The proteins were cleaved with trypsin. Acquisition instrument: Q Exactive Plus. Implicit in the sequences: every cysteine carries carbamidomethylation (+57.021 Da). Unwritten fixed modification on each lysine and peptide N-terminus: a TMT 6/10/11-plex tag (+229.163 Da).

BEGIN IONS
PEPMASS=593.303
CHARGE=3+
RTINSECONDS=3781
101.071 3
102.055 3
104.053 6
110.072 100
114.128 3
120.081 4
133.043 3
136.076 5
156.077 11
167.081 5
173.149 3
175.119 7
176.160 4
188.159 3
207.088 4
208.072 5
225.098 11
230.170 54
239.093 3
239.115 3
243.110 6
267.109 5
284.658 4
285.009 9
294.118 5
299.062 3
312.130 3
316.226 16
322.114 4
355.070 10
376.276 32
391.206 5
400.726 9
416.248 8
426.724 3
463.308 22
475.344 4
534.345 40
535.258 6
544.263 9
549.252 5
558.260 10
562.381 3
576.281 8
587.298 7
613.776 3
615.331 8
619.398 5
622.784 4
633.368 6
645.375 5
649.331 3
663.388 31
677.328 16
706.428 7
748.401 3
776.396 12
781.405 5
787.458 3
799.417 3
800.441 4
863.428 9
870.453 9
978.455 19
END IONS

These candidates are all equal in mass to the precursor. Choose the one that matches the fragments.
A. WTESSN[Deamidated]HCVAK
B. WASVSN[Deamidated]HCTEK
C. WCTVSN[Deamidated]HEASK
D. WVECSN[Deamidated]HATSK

C

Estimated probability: 0.99
Matched peaks: 102.055 = imm E, 110.072 = imm H, 133.043 = imm C(cam), 230.170 = cleaved tag, 239.115 = HE-CO internal, 267.109 = HE internal, 376.276 = y1, 400.726 = y5^2, 416.248 = b1, 463.308 = y2, 534.345 = y3, 549.252 = b7-H2O^2, 558.260 = b7^2, 576.281 = b2, 587.298 = parent-H2O^3, 613.776 = b8-H2O^2, 622.784 = b8^2, 645.375 = y4-H2O, 649.331 = a3, 663.388 = y4, 677.328 = b3, 748.401 = a4, 776.396 = b4, 800.441 = y5, 863.428 = b5, 978.455 = b6